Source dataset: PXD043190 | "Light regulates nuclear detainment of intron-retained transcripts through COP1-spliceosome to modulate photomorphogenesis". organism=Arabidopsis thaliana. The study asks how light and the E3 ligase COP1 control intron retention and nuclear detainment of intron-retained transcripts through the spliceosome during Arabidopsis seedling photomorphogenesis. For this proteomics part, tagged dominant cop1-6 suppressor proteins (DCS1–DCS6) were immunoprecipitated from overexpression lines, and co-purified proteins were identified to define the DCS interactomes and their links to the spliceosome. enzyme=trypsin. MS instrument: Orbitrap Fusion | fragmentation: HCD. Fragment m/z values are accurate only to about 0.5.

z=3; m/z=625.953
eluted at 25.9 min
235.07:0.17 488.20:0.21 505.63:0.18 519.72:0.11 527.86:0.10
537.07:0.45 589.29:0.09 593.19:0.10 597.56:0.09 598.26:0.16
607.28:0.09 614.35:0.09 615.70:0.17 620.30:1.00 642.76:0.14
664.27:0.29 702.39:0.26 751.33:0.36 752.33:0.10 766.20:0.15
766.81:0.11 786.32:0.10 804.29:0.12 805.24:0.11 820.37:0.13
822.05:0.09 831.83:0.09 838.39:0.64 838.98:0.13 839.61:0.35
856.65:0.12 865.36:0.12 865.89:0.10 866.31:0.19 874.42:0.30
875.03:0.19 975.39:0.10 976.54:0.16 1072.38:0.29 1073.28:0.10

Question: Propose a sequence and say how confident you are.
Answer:
#1 KSEEGDGTPHSSASPFSR - firm, 99%

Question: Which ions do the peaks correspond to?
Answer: 593.19 y5, 664.27 y6, 751.33 y7, 838.39 y8, 975.39 y9, 1072.38 y10, 537.07 y10++, 615.70 y12++, 766.20 y15++, 874.42 y17++, 804.29 b8, 519.72 b10++, 642.76 b13++, 820.37 y8-H2O, 527.86 y10-H2O++, 865.36 y17-H2O++, 786.32 b8-H2O, 488.20 y9++ or y4-H2O, 620.30 parent-H2O+++, 752.33 y7 isotope, 1073.28 y10 isotope

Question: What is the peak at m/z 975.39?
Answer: m/z 975.39 is due to y9, that is, the last 9 residues (HSSASPFSR), charge 1+.